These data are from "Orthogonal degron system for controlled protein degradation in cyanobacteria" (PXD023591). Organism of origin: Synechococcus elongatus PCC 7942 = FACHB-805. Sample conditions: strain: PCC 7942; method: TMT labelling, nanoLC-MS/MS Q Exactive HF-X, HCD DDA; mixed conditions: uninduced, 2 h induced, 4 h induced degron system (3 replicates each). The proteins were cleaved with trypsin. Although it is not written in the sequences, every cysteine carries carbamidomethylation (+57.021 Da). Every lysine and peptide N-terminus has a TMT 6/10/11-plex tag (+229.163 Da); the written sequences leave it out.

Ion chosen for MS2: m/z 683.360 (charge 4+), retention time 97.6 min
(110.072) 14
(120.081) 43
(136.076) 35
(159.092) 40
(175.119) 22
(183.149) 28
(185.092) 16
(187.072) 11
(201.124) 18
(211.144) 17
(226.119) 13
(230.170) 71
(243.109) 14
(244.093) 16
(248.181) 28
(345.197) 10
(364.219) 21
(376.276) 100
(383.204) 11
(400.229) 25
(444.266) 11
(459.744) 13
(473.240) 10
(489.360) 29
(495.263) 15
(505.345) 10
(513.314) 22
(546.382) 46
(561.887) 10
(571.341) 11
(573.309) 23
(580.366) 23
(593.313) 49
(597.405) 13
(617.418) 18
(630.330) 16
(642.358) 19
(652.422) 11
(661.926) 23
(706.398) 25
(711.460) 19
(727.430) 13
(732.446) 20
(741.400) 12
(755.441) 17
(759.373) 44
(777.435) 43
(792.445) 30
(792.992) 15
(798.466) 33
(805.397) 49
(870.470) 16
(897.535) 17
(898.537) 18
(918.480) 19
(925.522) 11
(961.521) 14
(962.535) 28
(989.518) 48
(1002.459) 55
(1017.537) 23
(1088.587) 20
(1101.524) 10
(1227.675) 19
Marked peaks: 120.081: imm(F) | 175.119: y1 | 230.170: tag ion | 244.093: AGD internal | 345.197: b1 | 383.204: y3-NH3 | 400.229: y3 | 444.266: b2 | 473.240: PIFD internal | 513.314: y4 | 573.309: b3 | 630.330: b4 | 642.358: y5 | 755.441: y6 | 759.373: b5 | 870.470: y7 | 1002.459: b8 | 1017.537: y8 | 1101.524: b9 | 1227.675: y10
Ranked matches:
1) DVEGEAGDVLSTTPIFDLELPQR | 0.99
PTMs: only the fixed ones; Molecular formula: C117[13C]4H193N28[15N]O42; Calculated monoisotopic mass: 2729.3962 Da; Intensity explained: 31%; Backbone bonds with an ion: 15 of 22
Probable co-eluting peptide: AM[Oxidation]LEDIAVLTGGQLITEDAGLK/4 at m/z 683.89, with 376.276: y1 | 489.360: y2 | 546.382: y3 | 617.418: y4 | 732.446: y5 | 805.397: b5 | 918.480: b6 | 962.535: y7 | 989.518: b7 | 1088.587: b8